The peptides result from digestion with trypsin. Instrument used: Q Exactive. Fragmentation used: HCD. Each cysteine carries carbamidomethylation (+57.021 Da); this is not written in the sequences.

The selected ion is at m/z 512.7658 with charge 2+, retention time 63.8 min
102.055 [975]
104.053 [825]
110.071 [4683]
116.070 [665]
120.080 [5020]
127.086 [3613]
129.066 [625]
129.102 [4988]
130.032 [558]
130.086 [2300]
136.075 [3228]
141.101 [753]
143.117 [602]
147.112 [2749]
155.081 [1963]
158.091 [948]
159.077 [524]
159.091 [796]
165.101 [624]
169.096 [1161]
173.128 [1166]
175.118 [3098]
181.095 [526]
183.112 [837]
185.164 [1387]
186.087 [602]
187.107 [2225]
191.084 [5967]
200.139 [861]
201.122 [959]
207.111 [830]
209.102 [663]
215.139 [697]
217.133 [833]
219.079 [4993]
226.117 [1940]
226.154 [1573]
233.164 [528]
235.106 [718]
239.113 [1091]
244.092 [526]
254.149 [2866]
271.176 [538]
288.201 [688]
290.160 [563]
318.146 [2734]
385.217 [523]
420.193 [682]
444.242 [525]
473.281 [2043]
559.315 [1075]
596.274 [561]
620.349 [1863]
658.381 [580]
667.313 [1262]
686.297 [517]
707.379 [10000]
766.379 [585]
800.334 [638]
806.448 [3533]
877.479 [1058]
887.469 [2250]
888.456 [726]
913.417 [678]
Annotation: y1 at 175.118 | y2 at 288.201 | y4 at 473.281 | y5 at 620.349 | y6 at 707.379 | y7 at 806.448 | y8 at 877.479 | b2 at 219.079 | b3 at 318.146 | y1-NH3 at 158.091 | y2-NH3 at 271.176 | y3-NH3 at 385.217 | b2-CH4SO at 155.081 | b3-CH4SO at 254.149 | a2 at 191.084 | VS-H2O internal at 169.096 | AN internal at 186.087 | VS internal at 187.107 | SF-CO internal at 207.111 | SF internal at 235.106 | Imm-M at 104.053 | Imm-F at 120.080
Best candidate: M[+15.9949]AVSFANLR (confidence 99%)
PTMs: oxidation on M1 | Monoisotopic mass: 1023.5172 Da | Precursor mass error: -0.1 ppm | Intensity explained: 51% | Order not fixed by the main ion series: A6-N7